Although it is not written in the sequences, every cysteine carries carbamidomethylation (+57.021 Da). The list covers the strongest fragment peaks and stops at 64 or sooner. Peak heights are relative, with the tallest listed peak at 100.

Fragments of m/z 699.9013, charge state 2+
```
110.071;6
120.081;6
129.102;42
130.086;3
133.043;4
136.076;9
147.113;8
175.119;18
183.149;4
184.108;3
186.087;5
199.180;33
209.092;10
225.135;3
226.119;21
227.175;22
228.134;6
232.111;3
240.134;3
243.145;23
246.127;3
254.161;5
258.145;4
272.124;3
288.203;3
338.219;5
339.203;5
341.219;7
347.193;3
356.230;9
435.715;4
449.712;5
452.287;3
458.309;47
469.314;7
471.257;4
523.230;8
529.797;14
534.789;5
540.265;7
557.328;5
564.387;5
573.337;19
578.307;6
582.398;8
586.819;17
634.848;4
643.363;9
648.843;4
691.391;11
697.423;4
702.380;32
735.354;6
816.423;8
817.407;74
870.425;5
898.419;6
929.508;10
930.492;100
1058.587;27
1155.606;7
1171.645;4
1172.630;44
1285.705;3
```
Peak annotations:
ion	m/z
y1 +R	175.119
y2 +I	288.203
y4 +GI	458.309
y5 +N(+0.98)	573.337
y6 +E	702.380
y7 +D	817.407
y8 +L	930.492
y9 +K	1058.587
y9²⁺	529.797
y10 +N	1172.630
y10²⁺	586.819
y11 +L	1285.705
y11²⁺	643.363
b2 +IL	227.175
b3 +N	341.219
b4 +K	469.314
b5 +L	582.398
b6 +D	697.423
b8²⁺ +EN(+0.98)	471.257
y10-NH3	1155.606
y10-NH3²⁺	578.307
y11-NH3²⁺	634.848
b4-NH3	452.287
b5-H2O	564.387
a2	199.180
parent-NH3²⁺	691.391
LN internal	228.134
NK internal	243.145
LNK internal	356.230
Candidates, best first: {"ILNKLDEN(+0.98)GIIR": 0.99}
Chemical formula: C61H107N17O20; Measured neutral mass: 1397.788 Da

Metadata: Taxon: Borreliella burgdorferi. Experimental condition: run type: fraction series; strain: B31-5A4; extract: total proteome, high pH reversed-phase fractionation; fraction: fraction 5.